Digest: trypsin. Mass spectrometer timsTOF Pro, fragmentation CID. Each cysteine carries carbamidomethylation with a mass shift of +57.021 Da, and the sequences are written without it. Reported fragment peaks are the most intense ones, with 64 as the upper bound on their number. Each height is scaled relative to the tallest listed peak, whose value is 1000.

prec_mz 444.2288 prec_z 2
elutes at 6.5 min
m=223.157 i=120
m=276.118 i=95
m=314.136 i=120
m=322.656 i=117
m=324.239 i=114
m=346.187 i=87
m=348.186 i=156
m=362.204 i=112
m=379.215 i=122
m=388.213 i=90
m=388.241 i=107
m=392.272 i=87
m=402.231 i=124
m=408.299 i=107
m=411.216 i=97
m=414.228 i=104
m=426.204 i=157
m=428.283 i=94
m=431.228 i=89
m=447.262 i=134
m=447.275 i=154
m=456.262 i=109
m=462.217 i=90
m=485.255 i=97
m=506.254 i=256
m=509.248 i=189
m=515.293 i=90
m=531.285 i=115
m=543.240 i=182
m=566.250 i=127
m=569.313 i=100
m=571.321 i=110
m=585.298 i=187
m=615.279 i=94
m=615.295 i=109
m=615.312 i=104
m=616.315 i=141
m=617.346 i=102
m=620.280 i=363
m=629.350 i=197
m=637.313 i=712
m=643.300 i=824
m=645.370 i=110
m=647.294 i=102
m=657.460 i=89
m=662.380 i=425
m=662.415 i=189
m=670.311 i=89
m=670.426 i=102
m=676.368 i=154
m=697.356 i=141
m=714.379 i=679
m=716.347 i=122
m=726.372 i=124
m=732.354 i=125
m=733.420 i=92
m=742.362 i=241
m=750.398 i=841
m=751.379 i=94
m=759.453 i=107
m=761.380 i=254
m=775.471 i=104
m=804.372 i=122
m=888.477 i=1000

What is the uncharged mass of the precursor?
Applying (m/z − 1.00728) × 2 yields 886.443 Da.

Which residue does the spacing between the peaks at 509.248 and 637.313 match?
The spacing comes out at 128.065. That corresponds to glutamine (Q), residue mass 128.059.

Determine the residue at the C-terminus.
Arginine, symbol R.

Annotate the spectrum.
346.187: y3, 509.248: y4, 637.313: y5, 750.398: y6, 379.215: b3, 620.280: y5-NH3, 223.157: a2

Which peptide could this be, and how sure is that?
HIQYGNR
Est. probability: 95%

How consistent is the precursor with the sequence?
The calculated m/z equals 444.2278; accordingly, the error equals +2.4 ppm.

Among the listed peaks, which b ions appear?
b3.

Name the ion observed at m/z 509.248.
The signal at m/z 509.248 corresponds to y4, namely the last 4 residues (YGNR), charge 1+.